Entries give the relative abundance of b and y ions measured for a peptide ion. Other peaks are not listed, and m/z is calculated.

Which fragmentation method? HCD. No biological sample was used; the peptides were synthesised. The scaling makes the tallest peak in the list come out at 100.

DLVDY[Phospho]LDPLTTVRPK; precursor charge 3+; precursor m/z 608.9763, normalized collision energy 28
147.113 4 y1
229.118 89 b2
244.166 20 y2
328.187 6 b3
351.219 7 y6(2+)
400.267 14 y3
456.287 38 y8(2+)
499.335 13 y4
570.343 8 y10(2+)
600.383 48 y5
686.243 55 b5
691.858 20 y11(2+)
701.430 73 y6
749.371 73 y12(2+)
798.905 73 y13(2+)
814.515 4 y7
911.567 100 y8
914.354 13 b7
1026.594 27 y9

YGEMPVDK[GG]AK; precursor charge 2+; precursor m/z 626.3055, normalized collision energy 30
147.113 2 y1
218.150 2 y2
221.092 23 b2
350.135 61 b3
386.222 15 y6(2+)
451.742 5 y7(2+)
460.288 6 y3
481.175 6 b4
575.315 9 y4
674.383 6 y5
771.436 100 y6
902.476 16 y7
1031.519 4 y8
1088.541 10 y9

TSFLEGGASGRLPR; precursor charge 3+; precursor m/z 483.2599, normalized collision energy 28
175.119 1 y1
189.087 14 b2
272.172 1 y2
336.155 6 b3
407.238 4 y8(2+)
435.749 46 y9(2+)
449.239 2 b4
500.270 96 y10(2+)
556.812 87 y11(2+)
630.346 100 y12(2+)
673.862 23 y13(2+)

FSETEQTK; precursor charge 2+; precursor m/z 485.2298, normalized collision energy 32
147.113 5 y1
235.108 19 b2
248.160 15 y2
376.219 12 y3
505.262 11 y4
606.309 47 y5
735.352 57 y6
822.384 100 y7

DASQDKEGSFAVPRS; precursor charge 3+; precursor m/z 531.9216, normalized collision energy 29
106.050 21 y1
180.106 5 y3(2+)
187.071 32 b2
229.640 5 y4(2+)
274.103 6 b3
338.692 9 y6(2+)
359.204 100 y3
458.272 50 y4
517.189 4 b5
529.309 90 y5
539.288 9 y10(2+)
596.801 21 y11(2+)
645.284 4 b6
660.831 16 y12(2+)
676.378 20 y6
704.347 71 y13(2+)
763.410 9 y7
820.431 10 y8
831.348 6 b8
918.380 16 b9
949.474 10 y9
1065.448 4 b10
1136.485 5 b11

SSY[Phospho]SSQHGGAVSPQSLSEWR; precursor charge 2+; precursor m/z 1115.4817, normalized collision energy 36
175.119 26 y1
361.198 43 y2
418.101 13 b3
490.241 4 y3
505.133 14 b4
577.273 25 y4
690.357 5 y5
755.873 25 y14(2+)
777.389 15 y6
857.283 18 b7
906.935 4 y17(2+)
914.304 11 b8
971.325 15 b9
1002.500 78 y8
1042.363 25 b10
1089.532 87 y9
1141.431 20 b11
1188.601 30 y10
1259.638 17 y11
1316.659 32 y12
1373.681 100 y13
1510.740 27 y14

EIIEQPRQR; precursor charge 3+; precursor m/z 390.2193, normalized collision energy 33
175.119 11 y1
243.134 7 b2
278.669 12 y4(2+)
303.178 5 y2
342.699 32 y5(2+)
407.220 89 y6(2+)
463.762 100 y7(2+)
520.304 5 y8(2+)
556.331 6 y4
684.390 1 y5
813.433 2 y6

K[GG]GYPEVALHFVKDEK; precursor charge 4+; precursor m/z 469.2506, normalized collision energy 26
147.113 4 y1
276.155 20 y2
280.645 3 b4(2+)
300.167 30 b2
345.166 3 b5(2+)
362.870 3 y9(3+)
383.211 2 y6(2+)
391.182 3 y3
394.701 1 b6(2+)
395.892 6 y10(3+)
451.740 12 y7(2+)
463.230 73 b3
471.258 100 y12(3+)
508.282 13 y8(2+)
519.277 3 y4
525.612 2 y13(3+)
533.616 5 b13(3+)
543.801 54 y9(2+)
560.283 11 b4
593.335 54 y10(2+)
618.346 5 y5
657.856 24 y11(2+)
689.325 32 b5
706.383 59 y12(2+)
765.414 9 y6
788.394 4 b6
816.425 2 y14(2+)
902.473 5 y7
1086.594 2 y9

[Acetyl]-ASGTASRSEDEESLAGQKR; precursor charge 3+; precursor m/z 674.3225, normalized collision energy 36
175.119 52 y1
201.087 22 b2
244.651 5 y4(2+)
258.108 7 b3
280.169 13 y5(2+)
303.214 19 y2
336.711 8 y6(2+)
359.156 18 b4
380.227 8 y7(2+)
430.193 1 b5
431.272 5 y3
444.749 1 y8(2+)
488.294 58 y4
509.270 1 y9(2+)
559.331 100 y5
631.305 1 y11(2+)
672.415 29 y6
673.326 2 b7
674.821 16 y12(2+)
752.871 1 y13(2+)
759.447 43 y7
796.387 11 y14(2+)
831.906 21 y15(2+)
882.430 12 y16(2+)
888.490 13 y8
910.940 21 y17(2+)
954.456 23 y18(2+)
1004.428 17 b10
1017.532 11 y9
1132.559 4 y10
1133.471 11 b11
1262.513 6 b12
1348.634 4 y12
1349.545 8 b13